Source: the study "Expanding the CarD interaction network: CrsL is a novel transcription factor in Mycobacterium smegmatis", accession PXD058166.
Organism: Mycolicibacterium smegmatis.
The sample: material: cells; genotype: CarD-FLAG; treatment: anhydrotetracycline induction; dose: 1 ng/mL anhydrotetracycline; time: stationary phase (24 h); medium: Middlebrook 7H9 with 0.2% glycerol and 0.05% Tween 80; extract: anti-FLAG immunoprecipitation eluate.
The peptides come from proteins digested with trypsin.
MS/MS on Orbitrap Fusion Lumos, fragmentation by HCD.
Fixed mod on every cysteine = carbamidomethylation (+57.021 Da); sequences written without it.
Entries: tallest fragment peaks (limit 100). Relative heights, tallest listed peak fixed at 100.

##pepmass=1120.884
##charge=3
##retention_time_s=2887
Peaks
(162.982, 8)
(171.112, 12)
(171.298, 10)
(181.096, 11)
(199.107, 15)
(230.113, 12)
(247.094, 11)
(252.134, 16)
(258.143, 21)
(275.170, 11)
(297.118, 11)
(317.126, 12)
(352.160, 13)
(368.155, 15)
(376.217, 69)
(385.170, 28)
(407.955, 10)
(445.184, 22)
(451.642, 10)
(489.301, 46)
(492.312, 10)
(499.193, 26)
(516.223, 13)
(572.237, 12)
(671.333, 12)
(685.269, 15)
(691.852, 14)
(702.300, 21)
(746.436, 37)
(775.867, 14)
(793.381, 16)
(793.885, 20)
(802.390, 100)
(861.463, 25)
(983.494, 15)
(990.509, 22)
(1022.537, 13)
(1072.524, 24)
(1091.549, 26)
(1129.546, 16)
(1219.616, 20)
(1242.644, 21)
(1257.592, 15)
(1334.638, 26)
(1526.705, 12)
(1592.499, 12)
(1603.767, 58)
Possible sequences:
  GAMNAAWEKLGGATGTLGAPTADQTEDGTVITQK (prob. 90%)
PTMs: none
Molecular formula: C142H230N40O52S
Calculated mass: 3359.6303 Da
Intensity explained: 76%
Backbone bonds with an ion: 16 of 33
Source protein: LGFP repeat protein (MSMEG_2739, A0QVY4)
Position in protein: 335-368
Organism: Mycolicibacterium smegmatis
Observed mass: 3359.630 Da
Order not fixed by the main ion series: G1-A5, E8-L10, G12-A13, T14-A19, P20-A22, G28-V30, Q33-K34
Fragment matches:
| m/z | ion |
|---|---|
| 802.390 | y15^2+ |
| 376.217 | y3 |
| 1603.767 | y15 |
| 489.301 | y4 |
| 746.436 | y7 |
| 385.170 | PTAD internal |
| 1091.549 | y10 |
| 499.193 | b6-17 |
| 1334.638 | y12 |
| 861.463 | y8 |
| 1072.524 | b10 |
| 990.509 | y9 |
| 445.184 | b5 |
| 702.300 | b7 |
| 258.143 | y2-17 |
| 793.885 | y15-17^2+ |
| 1219.616 | y11 |
| 793.381 | y15-18^2+ |
| 1129.546 | b11 |
| 1257.592 | b13 |
| 685.269 | b7-17 |
| 199.107 | PT internal |
| 516.223 | b6 |
| 171.112 | LG internal |
| 317.126 | AMN internal |
| 230.113 | QT internal |
| 275.170 | y2 |
| 181.096 | PT-18 internal |